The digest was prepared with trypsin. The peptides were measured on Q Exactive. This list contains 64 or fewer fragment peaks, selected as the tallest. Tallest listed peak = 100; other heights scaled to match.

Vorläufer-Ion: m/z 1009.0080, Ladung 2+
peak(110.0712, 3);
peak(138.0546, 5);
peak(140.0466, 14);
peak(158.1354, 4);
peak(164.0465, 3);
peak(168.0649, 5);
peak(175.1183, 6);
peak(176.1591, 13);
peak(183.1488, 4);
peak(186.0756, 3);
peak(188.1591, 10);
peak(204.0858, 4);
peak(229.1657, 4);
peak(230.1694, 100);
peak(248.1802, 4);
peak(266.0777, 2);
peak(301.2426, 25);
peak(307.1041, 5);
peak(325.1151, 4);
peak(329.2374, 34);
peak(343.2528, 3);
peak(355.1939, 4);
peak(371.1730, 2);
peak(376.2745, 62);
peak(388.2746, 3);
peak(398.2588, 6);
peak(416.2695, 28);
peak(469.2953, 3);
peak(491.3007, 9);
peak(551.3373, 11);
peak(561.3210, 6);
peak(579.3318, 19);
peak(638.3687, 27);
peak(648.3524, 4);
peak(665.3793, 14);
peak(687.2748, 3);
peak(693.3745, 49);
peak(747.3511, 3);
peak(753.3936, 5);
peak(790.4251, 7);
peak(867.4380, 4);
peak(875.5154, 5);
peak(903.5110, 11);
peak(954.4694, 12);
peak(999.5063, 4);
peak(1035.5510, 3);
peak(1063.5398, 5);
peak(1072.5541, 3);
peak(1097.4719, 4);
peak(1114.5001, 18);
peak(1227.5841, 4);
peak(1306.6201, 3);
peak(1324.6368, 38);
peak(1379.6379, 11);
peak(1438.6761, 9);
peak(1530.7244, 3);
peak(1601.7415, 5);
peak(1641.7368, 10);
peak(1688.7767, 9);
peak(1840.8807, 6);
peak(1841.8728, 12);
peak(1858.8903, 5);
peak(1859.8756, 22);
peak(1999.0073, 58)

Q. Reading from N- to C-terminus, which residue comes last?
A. Lysine [K].

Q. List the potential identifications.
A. [TMT6plex]-VSYNPIC[Carbamidomethyl]SNDFDK[TMT6plex]
Confidence: 0.99
Other contenders: -

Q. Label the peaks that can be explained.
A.
| m/z | ion |
|---|---|
| 230.1694 | cleaved tag |
| 301.2426 | a1 |
| 329.2374 | b1 |
| 371.1730 | PIC[Carbamidomethyl] internal |
| 376.2745 | y1 |
| 388.2746 | a2 |
| 398.2588 | b2-H2O |
| 416.2695 | b2 |
| 491.3007 | y2 |
| 551.3373 | a3 |
| 561.3210 | b3-H2O |
| 579.3318 | b3 |
| 638.3687 | y3 |
| 665.3793 | a4 |
| 687.2748 | PIC[Carbamidomethyl]SND internal |
| 693.3745 | b4 |
| 753.3936 | y4 |
| 790.4251 | b5 |
| 867.4380 | y5 |
| 875.5154 | a6 |
| 903.5110 | b6 |
| 954.4694 | y6 |
| 1035.5510 | a7 |
| 1063.5398 | b7 |
| 1097.4719 | y7-NH3 |
| 1114.5001 | y7 |
| 1227.5841 | y8 |
| 1306.6201 | y9-H2O |
| 1324.6368 | y9 |
| 1379.6379 | b10 |
| 1438.6761 | y10 |
| 1601.7415 | y11 |
| 1641.7368 | b12 |
| 1688.7767 | y12 |